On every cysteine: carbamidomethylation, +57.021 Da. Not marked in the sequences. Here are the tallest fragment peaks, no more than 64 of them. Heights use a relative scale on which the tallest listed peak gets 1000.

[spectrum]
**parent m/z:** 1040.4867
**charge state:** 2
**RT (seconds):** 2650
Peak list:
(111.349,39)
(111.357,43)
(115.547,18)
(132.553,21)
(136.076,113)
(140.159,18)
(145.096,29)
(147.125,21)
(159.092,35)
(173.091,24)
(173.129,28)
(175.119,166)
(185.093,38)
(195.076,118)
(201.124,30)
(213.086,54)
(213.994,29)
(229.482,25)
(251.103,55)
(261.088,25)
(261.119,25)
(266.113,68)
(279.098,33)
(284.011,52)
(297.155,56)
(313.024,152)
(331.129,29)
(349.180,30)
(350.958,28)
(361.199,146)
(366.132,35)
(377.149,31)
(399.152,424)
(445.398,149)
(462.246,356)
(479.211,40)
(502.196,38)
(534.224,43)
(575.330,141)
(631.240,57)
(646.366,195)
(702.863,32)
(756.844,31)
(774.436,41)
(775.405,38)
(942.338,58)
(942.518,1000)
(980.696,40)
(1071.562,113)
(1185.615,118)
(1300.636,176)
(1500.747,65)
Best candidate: (+42.01)-STADYSLDNEPAQALTWR
Probability correct: 0.99
Modified residues: acetylation on the N-terminus
Mass error: +2.1 ppm
Explained intensity: 72%
Protein: Zinc finger and SCAN domain-containing protein 20 (ZSCAN20, P17040)
Taxon: Homo sapiens
Measured neutral mass: 2078.959 Da
Stretches of unproven order: S1-Y5, S6-L7, P11-A12
Annotated peaks: 136.08: immonium Y | 145.10: internal TA-CO | 159.09: immonium W | 173.09: internal TA | 173.13: internal SL-CO | 175.12: y1 | 201.12: internal SL | 213.09: b2-H2O | 251.10: internal YS | 279.10: internal DY | 297.16: internal PAQ | 361.20: y2 | 366.13: internal DYS | 399.15: b4-H2O | 462.25: y3 | 575.33: y4 | 646.37: y5 | 774.44: y6 | 942.52: y8 | 1071.56: y9 | 1185.62: y10 | 1300.64: y11 | 1500.75: y13

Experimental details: Source organism: Homo sapiens. enzyme=trypsin. Tandem mass spectra were obtained by HCD.